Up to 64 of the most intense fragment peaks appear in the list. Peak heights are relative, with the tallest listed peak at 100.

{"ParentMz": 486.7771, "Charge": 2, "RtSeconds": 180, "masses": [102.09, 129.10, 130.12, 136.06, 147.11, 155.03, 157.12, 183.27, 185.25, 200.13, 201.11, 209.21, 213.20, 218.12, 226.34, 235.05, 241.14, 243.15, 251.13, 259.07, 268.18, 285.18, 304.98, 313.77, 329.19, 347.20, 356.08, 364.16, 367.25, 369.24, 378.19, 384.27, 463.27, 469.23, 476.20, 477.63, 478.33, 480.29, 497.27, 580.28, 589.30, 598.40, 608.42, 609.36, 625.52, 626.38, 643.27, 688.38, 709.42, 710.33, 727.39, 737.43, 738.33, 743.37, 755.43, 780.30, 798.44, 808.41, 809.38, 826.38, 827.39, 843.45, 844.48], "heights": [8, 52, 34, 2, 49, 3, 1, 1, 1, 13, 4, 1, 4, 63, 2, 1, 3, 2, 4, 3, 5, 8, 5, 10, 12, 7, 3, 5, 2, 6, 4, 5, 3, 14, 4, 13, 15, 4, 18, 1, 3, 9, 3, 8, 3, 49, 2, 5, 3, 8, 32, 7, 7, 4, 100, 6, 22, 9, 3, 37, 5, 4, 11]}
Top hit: QRVIEEAK (0.98)
Modified residues: none
Chemical formula: C41H73N13O14
Calculated mass: 971.5400 Da
Mass error: -0.4 ppm
Explained intensity: 74%
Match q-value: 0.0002
Observed mass: 971.540 Da
Order not fixed by the main ion series: none
Explained peaks:
b6: 755.43
y2: 218.12
y1-18: 129.10
y1: 147.11
b5: 626.38
b7: 826.38
a7: 798.44
b4: 497.27
a4: 469.23
precursor-18^2: 477.63
y2-18: 200.13
y3-18: 329.19
y7: 844.48
b5^2: 313.77
b7-18: 808.41
a5: 598.40
b5-17: 609.36
b2: 285.18
b6-18: 737.43
y3: 347.20
b2-17: 268.18
b3: 384.27
y6: 688.38
b4-17: 480.29
y4: 476.20
y5: 589.30
b5-18: 608.42
b3-17: 367.25

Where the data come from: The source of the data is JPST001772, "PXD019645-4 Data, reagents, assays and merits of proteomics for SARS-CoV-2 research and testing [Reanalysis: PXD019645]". Cleaved with trypsin. Data acquired on Orbitrap Fusion Lumos. Fragments were measured at unit resolution, so match them within 0.5 m/z.